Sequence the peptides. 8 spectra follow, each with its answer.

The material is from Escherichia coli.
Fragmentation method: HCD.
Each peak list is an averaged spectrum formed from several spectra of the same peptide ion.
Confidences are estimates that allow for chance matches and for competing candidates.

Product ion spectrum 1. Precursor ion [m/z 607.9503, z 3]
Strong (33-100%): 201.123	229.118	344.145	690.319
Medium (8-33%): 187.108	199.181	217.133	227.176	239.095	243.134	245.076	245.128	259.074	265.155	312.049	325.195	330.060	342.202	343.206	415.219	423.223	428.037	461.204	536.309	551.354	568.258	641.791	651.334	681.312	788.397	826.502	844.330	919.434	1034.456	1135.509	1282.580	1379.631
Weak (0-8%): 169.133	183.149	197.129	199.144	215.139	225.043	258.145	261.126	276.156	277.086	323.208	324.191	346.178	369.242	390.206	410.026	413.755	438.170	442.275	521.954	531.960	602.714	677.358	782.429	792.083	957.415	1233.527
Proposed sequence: VEDVPFTDMHDIFEK
Reliability: 0.99
Molecular formula: C82H120N18O27S
Share of listed intensity explained: 56%
From protein: tRNA sulfurtransferase (thiI, P77718)
Location: 79-93
Protein's organism: Escherichia coli
Peak labels:
- 169.133: int. VP-CO
- 197.129: int. VP
- 201.123: a2
- 217.133: int. PF-CO
- 229.118: b2
- 245.076: int. ED
- 245.128: int. PF
- 258.145: y2-H2O
- 276.156: y2
- 344.145: b3
- 346.178: int. PFT
- 390.206: int. IFE
- 423.223: y3
- 461.204: int. PFTD
- 536.309: y4
- 568.258: y9^2
- 641.791: y10^2
- 651.334: y5
- 681.312: y11-H2O^2
- 690.319: y11^2
- 919.434: y7
- 1034.456: b9
- 1135.509: y9
- 1282.580: y10
- 1379.631: y11

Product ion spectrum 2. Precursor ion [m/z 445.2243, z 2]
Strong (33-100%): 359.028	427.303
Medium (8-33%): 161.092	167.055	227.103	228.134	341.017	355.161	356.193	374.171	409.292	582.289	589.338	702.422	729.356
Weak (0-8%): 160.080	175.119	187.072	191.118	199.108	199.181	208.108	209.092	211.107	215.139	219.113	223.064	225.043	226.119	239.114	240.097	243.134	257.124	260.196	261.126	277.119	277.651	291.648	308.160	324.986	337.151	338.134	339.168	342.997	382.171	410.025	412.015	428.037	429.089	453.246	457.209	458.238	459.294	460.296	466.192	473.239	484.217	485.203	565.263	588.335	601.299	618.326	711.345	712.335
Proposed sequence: VQQPEFAA
Reliability: 0.99
Molecular formula: C40H60N10O13
Share of listed intensity explained: 27%
From protein: Isocitrate lyase (aceA, P0A9G6)
Location: 382-389
Protein's organism: Escherichia coli
Peak labels:
- 161.092: y2
- 211.107: b2-NH3
- 228.134: b2
- 308.160: y3
- 337.151: int. QPE-H2O
- 339.168: b3-NH3
- 355.161: int. QPE
- 356.193: b3
- 374.171: int. PEF
- 453.246: b4
- 565.263: b5-NH3
- 582.289: b5
- 711.345: b6-H2O
- 712.335: b6-NH3
- 729.356: b6

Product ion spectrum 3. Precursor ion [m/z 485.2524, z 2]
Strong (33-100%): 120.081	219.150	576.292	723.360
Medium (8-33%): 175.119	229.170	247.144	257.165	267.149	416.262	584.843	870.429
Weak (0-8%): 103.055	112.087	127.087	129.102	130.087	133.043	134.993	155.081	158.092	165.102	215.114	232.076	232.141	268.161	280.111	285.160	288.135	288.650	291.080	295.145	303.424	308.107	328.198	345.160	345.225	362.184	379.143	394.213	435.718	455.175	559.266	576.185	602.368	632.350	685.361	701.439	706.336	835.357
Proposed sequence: VFFC(cam)ALGR
Reliability: 0.99
Molecular formula: C45H68N12O10S
Share of listed intensity explained: 82%
Peak labels:
- 112.087: imm(R-NH3)
- 120.081: imm(F)
- 133.043: imm(C(cam))
- 158.092: y1-NH3
- 175.119: y1
- 215.114: y2-NH3
- 219.150: a2
- 232.076: int. C(cam)A
- 232.141: y2
- 247.144: b2
- 267.149: int. FF-CO
- 280.111: int. FC(cam)-CO
- 288.650: y5^2
- 295.145: int. FF
- 308.107: int. FC(cam)
- 328.198: y3-NH3
- 345.160: int. C(cam)AL
- 345.225: y3
- 362.184: y6^2
- 379.143: int. FC(cam)A
- 394.213: b3
- 416.262: y4
- 435.718: y7^2
- 455.175: int. FFC(cam)
- 559.266: y5-NH3
- 576.292: y5
- 706.336: y6-NH3
- 723.360: y6
- 870.429: y7

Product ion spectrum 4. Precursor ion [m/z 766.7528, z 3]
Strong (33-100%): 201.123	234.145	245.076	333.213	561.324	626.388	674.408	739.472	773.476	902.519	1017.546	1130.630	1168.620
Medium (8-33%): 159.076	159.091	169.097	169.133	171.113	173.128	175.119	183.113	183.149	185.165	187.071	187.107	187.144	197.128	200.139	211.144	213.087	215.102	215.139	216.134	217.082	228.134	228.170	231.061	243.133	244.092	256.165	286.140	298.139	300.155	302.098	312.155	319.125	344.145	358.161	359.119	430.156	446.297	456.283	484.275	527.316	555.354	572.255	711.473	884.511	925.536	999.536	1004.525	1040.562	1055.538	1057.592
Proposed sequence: VKIDVAIADDQLDEVIDIVSK
Reliability: 0.99
Molecular formula: C101H172N24O36
Share of listed intensity explained: 76%
From protein: Nitrogen regulatory protein GlnK (glnK, P0AC55)
Location: 59-79
Protein's organism: Escherichia coli
Peak labels:
- 159.076: int. AD-CO
- 169.097: int. VS-H2O
- 171.113: int. VA
- 187.071: int. AD
- 187.107: int. VS
- 211.144: b2-NH3
- 215.102: int. DV
- 215.139: y4-NH3^2
- 216.134: y2-H2O
- 217.082: int. DE-CO
- 228.170: b2
- 231.061: int. DD
- 234.145: y2
- 244.092: int. DQ
- 245.076: int. DE
- 256.165: int. AIA
- 286.140: int. DVA
- 300.155: int. IAD
- 302.098: int. ADD
- 333.213: y3
- 344.145: int. DEV
- 358.161: int. LDE
- 359.119: int. DDQ
- 430.156: int. ADDQ
- 446.297: y4
- 456.283: b4
- 555.354: b5
- 561.324: y5
- 626.388: b6
- 674.408: y6
- 711.473: a7
- 739.472: b7
- 773.476: y7
- 884.511: y8-H2O
- 902.519: y8
- 925.536: b9
- 999.536: y9-H2O
- 1017.546: y9
- 1040.562: b10
- 1130.630: y10
- 1168.620: b11

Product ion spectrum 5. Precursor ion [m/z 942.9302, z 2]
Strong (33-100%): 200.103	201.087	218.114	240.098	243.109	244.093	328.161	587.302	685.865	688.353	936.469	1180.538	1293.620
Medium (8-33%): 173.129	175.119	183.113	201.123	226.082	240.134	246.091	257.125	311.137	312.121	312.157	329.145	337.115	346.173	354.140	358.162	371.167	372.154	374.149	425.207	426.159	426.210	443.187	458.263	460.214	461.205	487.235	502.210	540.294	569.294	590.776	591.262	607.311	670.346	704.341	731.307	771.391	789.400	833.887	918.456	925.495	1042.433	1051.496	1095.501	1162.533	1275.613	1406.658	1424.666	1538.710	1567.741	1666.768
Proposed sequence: VTEKETTFN(deam)ELMN(deam)QQA
Reliability: 0.99
Molecular formula: C79H125N19O32S
Share of listed intensity explained: 64%
From protein: Trigger factor (tig, P0A850)
Location: 417-432
Protein's organism: Escherichia coli
Peak labels:
- 173.129: a2
- 183.113: b2-H2O
- 200.103: y2-H2O
- 201.087: y2-NH3
- 201.123: b2
- 218.114: y2
- 244.093: int. N(deam)Q
- 257.125: int. QQ
- 312.157: b3-H2O
- 328.161: y3-H2O
- 329.145: y3-NH3
- 346.173: y3
- 358.162: int. N(deam)EL
- 372.154: int. N(deam)QQ
- 443.187: y4-H2O
- 458.263: b4
- 461.205: y4
- 569.294: b5-H2O
- 587.302: b5
- 590.776: b10^2
- 670.346: b6-H2O
- 688.353: b6
- 771.391: b7-H2O
- 789.400: b7
- 918.456: b8-H2O
- 936.469: b8
- 1051.496: b9
- 1162.533: b10-H2O
- 1180.538: b10
- 1275.613: b11-H2O
- 1293.620: b11
- 1406.658: b12-H2O
- 1424.666: b12

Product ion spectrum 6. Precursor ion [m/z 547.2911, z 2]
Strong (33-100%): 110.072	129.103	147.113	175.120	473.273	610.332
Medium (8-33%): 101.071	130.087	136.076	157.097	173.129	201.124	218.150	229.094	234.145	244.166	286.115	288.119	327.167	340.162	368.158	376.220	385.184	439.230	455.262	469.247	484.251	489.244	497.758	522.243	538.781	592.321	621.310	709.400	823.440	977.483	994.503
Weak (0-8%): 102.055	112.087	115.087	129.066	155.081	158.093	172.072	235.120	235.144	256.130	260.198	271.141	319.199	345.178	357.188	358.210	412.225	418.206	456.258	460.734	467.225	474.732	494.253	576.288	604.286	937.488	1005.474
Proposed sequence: VGNNVHPGTAK
Reliability: 0.99
Molecular formula: C46H76N16O15
Share of listed intensity explained: 76%
From protein: Peptidase T (pepT, P29745)
Location: 218-228
Protein's organism: Escherichia coli
Peak labels:
- 110.072: imm(H)
- 129.103: a2
- 130.087: y1-NH3
- 147.113: y1
- 155.081: int. PG
- 157.097: b2
- 172.072: int. GN
- 201.124: y2-NH3
- 218.150: y2
- 229.094: int. NN
- 235.120: int. HP
- 256.130: int. PGT
- 271.141: b3
- 286.115: int. GNN
- 319.199: y3
- 327.167: int. PGTA
- 357.188: a4
- 358.210: y4-H2O
- 368.158: b4-NH3
- 376.220: y4
- 385.184: b4
- 412.225: y8^2
- 455.262: y5-H2O
- 456.258: a5
- 460.734: y9-NH3^2
- 467.225: b5-NH3
- 469.247: y9^2
- 473.273: y5
- 484.251: b5
- 489.244: y10-NH3^2
- 497.758: y10^2
- 538.781: p-NH3^2
- 592.321: y6-H2O
- 604.286: b6-NH3
- 610.332: y6
- 621.310: b6
- 709.400: y7
- 823.440: y8
- 937.488: y9
- 977.483: y10-NH3
- 994.503: y10

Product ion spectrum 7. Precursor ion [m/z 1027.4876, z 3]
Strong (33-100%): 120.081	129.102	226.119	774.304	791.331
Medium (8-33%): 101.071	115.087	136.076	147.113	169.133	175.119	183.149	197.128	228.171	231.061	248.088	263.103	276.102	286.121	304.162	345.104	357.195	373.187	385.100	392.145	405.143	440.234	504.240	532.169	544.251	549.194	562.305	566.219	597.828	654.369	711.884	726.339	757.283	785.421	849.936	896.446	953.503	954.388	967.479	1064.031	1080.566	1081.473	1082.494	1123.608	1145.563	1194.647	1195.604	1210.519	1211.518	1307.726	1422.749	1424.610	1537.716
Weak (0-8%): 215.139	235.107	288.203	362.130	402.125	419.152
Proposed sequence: VKPIRDEDGLAIDFEIEGEYPQFGNND
Reliability: 0.99
Molecular formula: C136H202N34O48
Share of listed intensity explained: 59%
From protein: Formate acetyltransferase 1 (pflB, P09373)
Location: 545-571
Protein's organism: Escherichia coli
Peak labels:
- 101.071: imm(Q)
- 120.081: imm(F)
- 136.076: imm(Y)
- 226.119: int. PQ
- 228.171: b2
- 231.061: y2-NH3
- 235.107: int. DF-CO
- 248.088: y2
- 263.103: int. DF
- 345.104: y3-NH3
- 362.130: y3
- 373.187: int. PQF
- 392.145: int. DFE
- 402.125: y4-NH3
- 419.152: y4
- 544.251: int. PQFGN
- 549.194: y5-NH3
- 562.305: b10^2
- 566.219: y5
- 597.828: b11^2
- 654.369: b12^2
- 711.884: b13^2
- 726.339: int. PIRDED
- 774.304: y7-NH3
- 785.421: b14^2
- 791.331: y7
- 849.936: b15^2
- 953.503: b8
- 954.388: y8
- 1064.031: b19^2
- 1123.608: b10
- 1145.563: b20^2
- 1194.647: b11
- 1307.726: b12
- 1422.749: b13

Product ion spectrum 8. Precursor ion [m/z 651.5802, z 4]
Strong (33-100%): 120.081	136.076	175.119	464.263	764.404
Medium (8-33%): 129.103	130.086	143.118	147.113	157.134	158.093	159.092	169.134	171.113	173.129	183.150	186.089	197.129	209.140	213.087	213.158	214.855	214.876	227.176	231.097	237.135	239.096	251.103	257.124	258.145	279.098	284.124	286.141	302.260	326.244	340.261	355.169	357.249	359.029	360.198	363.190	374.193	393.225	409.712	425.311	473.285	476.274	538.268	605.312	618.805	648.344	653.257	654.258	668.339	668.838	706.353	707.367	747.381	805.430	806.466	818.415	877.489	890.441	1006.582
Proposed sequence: VADYILSHAHEVVNYSVTELSEK
Reliability: 0.90
Molecular formula: C116H179N29O39
Share of listed intensity explained: 32%
Peak labels:
- 129.103: y1-H2O
- 130.086: y1-NH3
- 136.076: imm(Y)
- 143.118: a2
- 147.113: y1
- 171.113: b2
- 258.145: a3
- 286.141: b3
- 363.190: y3
- 476.274: y4
- 605.312: y5
- 618.805: b11^2
- 668.339: b12^2
- 668.838: b12^2 13C
- 805.430: y7